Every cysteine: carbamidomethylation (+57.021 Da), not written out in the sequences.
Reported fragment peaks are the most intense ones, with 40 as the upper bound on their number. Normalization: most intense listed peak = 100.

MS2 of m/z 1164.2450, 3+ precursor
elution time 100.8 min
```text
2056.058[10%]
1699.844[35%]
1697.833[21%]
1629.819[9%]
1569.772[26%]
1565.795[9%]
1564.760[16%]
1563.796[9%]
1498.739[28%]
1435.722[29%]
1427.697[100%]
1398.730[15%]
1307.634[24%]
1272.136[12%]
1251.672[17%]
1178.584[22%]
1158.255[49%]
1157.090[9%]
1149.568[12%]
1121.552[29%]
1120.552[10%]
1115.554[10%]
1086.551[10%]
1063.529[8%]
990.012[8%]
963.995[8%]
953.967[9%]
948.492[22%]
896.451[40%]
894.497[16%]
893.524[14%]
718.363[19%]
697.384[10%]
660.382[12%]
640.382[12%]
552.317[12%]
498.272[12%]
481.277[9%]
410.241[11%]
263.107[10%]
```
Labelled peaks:
948.492 y8+
1178.584 y10+
1307.634 y11+
1435.722 y12+
718.363 y12++
1564.760 y13+
896.451 y15++
953.967 y16++
1120.552 y18++
640.382 b5+
893.524 b8+
1251.672 b11+
1398.730 b12+
1699.844 b14+
963.995 b16++
1157.090 b19++
1272.136 b21++
1563.796 b26++
1158.255 prec-H2O+++
Call: LREQLGPVTQEFWDNLEKETEGLRQEMSK
Posterior probability: 90%
Lower-ranked matches: none found
Molecular formula: C151H240N42O51S
Calculated mass: 3489.7198 Da
Mass error: -1.9 ppm
Bond coverage: 12 of 28
From protein: Apolipoprotein A-I (APOA1, P02647)
Location: 84-112
Taxon: Homo sapiens
Neutral mass: 3489.713 Da

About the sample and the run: Organism(s): Homo sapiens. Frozen tissue, N-glycan release, ethanol protein precipitation; urea denaturation, DTT/IAA, Lys-C/trypsin digestion, C18 desalting; nanoAcquity UHPLC with Q Exactive Plus, data-dependent acquisition (top 15), label-free, technical triplicates. Sample conditions: material: lung tissue; clinical group: adjacent non-malignant lung tissue; method: nanoLC-MS/MS, Q Exactive Plus, data-dependent, label-free. Proteins were proteolysed with trypsin. The fragments were produced by HCD.